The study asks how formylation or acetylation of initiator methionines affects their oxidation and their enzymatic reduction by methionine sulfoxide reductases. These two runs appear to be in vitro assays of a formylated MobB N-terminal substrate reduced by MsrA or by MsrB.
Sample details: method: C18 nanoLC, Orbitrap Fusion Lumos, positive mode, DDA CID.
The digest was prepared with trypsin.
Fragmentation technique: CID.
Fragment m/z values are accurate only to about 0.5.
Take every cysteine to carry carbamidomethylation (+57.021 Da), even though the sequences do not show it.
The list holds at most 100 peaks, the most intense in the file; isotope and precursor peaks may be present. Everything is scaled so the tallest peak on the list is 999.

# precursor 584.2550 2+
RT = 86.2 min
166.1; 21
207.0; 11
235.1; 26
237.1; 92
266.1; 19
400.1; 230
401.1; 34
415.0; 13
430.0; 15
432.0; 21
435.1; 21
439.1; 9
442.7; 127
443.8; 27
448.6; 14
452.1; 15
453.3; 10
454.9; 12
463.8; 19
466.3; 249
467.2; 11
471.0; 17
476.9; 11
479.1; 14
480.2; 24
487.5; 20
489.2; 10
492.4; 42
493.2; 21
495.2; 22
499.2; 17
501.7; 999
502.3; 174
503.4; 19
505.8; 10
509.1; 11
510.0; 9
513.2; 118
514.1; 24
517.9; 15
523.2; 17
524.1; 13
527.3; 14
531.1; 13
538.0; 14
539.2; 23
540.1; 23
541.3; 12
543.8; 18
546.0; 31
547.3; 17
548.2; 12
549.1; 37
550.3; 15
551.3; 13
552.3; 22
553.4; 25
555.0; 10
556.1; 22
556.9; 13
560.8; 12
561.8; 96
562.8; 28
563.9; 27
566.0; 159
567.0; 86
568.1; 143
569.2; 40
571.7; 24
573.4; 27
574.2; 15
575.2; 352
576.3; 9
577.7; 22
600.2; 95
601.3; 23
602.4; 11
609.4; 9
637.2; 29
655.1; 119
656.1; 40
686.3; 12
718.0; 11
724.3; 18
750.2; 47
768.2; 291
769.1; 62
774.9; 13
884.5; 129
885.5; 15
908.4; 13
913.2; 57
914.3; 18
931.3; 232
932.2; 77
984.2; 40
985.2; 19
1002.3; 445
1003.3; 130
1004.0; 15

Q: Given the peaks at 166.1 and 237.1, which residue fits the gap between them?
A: They sit 71.0 apart, and that matches alanine (A) (residue mass 71.0).

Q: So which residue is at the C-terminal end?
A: The residue is phenylalanine (F).

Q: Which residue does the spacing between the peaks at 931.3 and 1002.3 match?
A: The peaks are 71.0 apart, matching alanine (A) with residue mass 71.0.

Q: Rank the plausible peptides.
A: FM(ox)SDASIYAF [0.98]

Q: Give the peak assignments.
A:
| m/z | ion |
|---|---|
| 166.1 | y1 |
| 237.1 | y2 |
| 400.1 | y3 |
| 401.1 | y3 M+1 |
| 495.2 | y4-H2O |
| 513.2 | y4 |
| 514.1 | y4 M+1 |
| 540.1 | a5 |
| 568.1 | b5 |
| 569.2 | b5 M+1 |
| 575.2 | precursor-H2O++ |
| 600.2 | y5 |
| 601.3 | y5 M+1 |
| 637.2 | b6-H2O |
| 655.1 | b6 |
| 656.1 | b6 M+1 |
| 750.2 | b7-H2O |
| 768.2 | b7 |
| 769.1 | b7 M+1 |
| 913.2 | b8-H2O |
| 914.3 | b8-H2O M+1 |
| 931.3 | b8 |
| 932.2 | b8 M+1 |
| 984.2 | b9-H2O |
| 985.2 | b9-H2O M+1 |
| 1002.3 | b9 |
| 1003.3 | b9 M+1 |

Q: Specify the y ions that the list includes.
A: y1, y2, y3, y4 and y5.

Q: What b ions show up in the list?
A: b5, b6, b7, b8 and b9.

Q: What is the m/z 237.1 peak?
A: m/z 237.1 represents y2, namely the last 2 residues (AF), charge 1+.